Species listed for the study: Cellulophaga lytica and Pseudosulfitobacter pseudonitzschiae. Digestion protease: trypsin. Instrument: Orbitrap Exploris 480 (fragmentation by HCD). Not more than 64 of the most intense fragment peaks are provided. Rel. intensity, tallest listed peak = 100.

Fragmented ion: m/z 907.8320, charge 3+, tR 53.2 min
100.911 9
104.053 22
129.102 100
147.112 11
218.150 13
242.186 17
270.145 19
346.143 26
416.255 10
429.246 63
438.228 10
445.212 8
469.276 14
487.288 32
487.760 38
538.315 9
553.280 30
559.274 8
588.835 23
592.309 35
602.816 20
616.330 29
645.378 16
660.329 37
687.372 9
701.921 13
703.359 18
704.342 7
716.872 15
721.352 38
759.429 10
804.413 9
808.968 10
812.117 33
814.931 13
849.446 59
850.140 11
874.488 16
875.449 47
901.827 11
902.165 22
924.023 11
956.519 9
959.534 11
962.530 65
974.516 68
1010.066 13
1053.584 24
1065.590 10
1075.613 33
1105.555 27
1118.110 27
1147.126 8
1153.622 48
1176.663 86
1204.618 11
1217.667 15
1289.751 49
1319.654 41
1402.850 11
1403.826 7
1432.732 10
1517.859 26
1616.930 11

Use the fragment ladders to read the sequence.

The precursor is at m/z 907.8320, its charge is 3+, and its neutral mass is 2720.474 Da.

y series | from C-terminus | start H2O + H+ (19.018):
y1 147.112: +128.094 = K
y2 218.150: +71.038 = A
y4 429.246: +211.096 = a gap that fits N + P (order open)
y5 592.309: +163.063 = Y
y6 721.352: +129.043 = E
y7 849.446: +128.094 = K
y8 962.530: +113.084 = L/I
y9 1075.613: +113.083 = L/I
y10 1176.663: +101.050 = T
y11 1289.751: +113.088 = L/I
y13 1517.859: +228.108 = a gap that fits D + L/I, or E + V, or M + P (order open)
y14 1616.930: +99.071 = V
Intact peptide (MH+) less the final y ion: 1104.55 = a gap of unknown composition

The b ions, taken from the N-terminus, build up from a proton (1.007):
b(n) 416.255: +415.248 = a gap of unknown composition
b(n) 487.288: +71.033 = A
b(n) 616.330: +129.042 = E
b(n) 703.359: +87.029 = S
b(n) 804.413: +101.054 = T
b(n) 875.449: +71.036 = A
b(n) 974.516: +99.067 = V
b(n) 1105.555: +131.039 = M
b(n) 1204.618: +99.063 = V
b(n) 1319.654: +115.036 = D
b(n) 1432.732: +113.078 = L/I

Reading, N- to C-terminus: [415.248 Da]AESTAVMVDLLTLLKEY[211.096 Da]AK (unresolved stretches are given as masses). L stands for leucine or isoleucine, which have the same mass.

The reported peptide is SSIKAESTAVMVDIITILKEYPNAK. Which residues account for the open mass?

415.248 = SSIK (calculated 415.243)
211.096 = PN (calculated 211.096)
Its calculated mass is 2720.467 Da, and the precursor gives 2720.474.

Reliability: near certain, 99%
Fragment matches: 104.053 is M immonium, 129.102 is y1-18, 147.112 is y1, 218.150 is y2, 242.186 is int(IK), 270.145 is b3-18, 346.143 is int(MVD), 416.255 is b4, 429.246 is y4, 438.228 is b9^2, 445.212 is int(VMVD), 469.276 is b5-18, 487.288 is b5, 487.760 is b10^2, 538.315 is y9^2, 553.280 is b11^2, 588.835 is y10^2, 592.309 is y5, 602.816 is b12^2, 616.330 is b6, 645.378 is y11^2, 660.329 is b13^2, 701.921 is y12^2, 703.359 is b7, 716.872 is b14^2, 721.352 is y6, 759.429 is y13^2, 804.413 is b8, 808.968 is y14^2, 812.117 is y22^3, 814.931 is b16-18^2, 849.446 is y7, 874.488 is y15^2, 875.449 is b9, 901.827 is prec-18^3, 902.165 is prec-17^3, 924.023 is y16^2, 959.534 is y17^2, 962.530 is y8, 974.516 is b10, 1010.066 is y18^2, 1053.584 is y19^2, 1065.590 is b20^2, 1075.613 is y9, 1105.555 is b11, 1118.110 is y20^2, 1147.126 is b21^2, 1153.622 is y21^2, 1176.663 is y10, 1204.618 is b12, 1217.667 is y22^2, 1289.751 is y11, 1319.654 is b13, 1432.732 is b14, 1517.859 is y13, 1616.930 is y14